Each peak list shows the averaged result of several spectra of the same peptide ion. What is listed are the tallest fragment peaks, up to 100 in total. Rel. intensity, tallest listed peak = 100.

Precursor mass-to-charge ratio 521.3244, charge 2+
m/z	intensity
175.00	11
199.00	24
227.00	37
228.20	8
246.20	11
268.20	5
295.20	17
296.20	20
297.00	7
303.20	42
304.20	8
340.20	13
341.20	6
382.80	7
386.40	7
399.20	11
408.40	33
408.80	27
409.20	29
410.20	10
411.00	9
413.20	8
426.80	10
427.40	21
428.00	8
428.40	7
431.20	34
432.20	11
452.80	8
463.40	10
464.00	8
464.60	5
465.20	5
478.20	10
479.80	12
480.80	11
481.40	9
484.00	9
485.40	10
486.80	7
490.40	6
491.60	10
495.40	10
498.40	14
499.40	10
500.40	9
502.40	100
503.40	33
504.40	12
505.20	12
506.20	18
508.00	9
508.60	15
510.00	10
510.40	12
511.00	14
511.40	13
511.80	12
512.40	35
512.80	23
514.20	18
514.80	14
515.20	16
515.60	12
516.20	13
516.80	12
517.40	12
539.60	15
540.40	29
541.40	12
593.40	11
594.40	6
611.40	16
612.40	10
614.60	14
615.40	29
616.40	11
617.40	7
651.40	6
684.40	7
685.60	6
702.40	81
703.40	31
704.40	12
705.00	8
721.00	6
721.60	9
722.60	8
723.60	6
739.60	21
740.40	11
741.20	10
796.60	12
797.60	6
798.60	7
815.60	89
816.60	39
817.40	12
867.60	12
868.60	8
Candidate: ILISLAQGAR 0.99
Theoretical neutral mass: 1040.6342 Da; Bonds covered: 8 of 9; Residues whose order the peaks leave open: none
Assignments: [(502.40, "y5"), (815.60, "y8"), (702.40, "y7"), (303.20, "y3"), (816.60, "y8 M+1"), (227.00, "b2"), (512.40, "p-H2O(2+)"), (431.20, "y4"), (408.40, "y8(2+)"), (503.40, "y5 M+1"), (703.40, "y7 M+1"), (615.40, "y6"), (540.40, "b5"), (739.60, "b7"), (427.40, "b4"), (611.40, "b6"), (340.20, "b3"), (867.60, "b9"), (541.40, "b5 M+1"), (796.60, "b8"), (616.40, "y6 M+1"), (246.20, "y2"), (740.40, "b7 M+1"), (593.40, "b6-H2O"), (432.20, "y4 M+1"), (175.00, "y1"), (868.60, "b9 M+1"), (413.20, "y4-H2O"), (798.60, "y8-NH3"), (684.40, "y7-H2O"), (594.40, "b6-H2O M+1")]

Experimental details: The origin of the sample is Danio rerio. The fragments were produced by CID. Expect fragment mass errors of up to 0.5 m/z.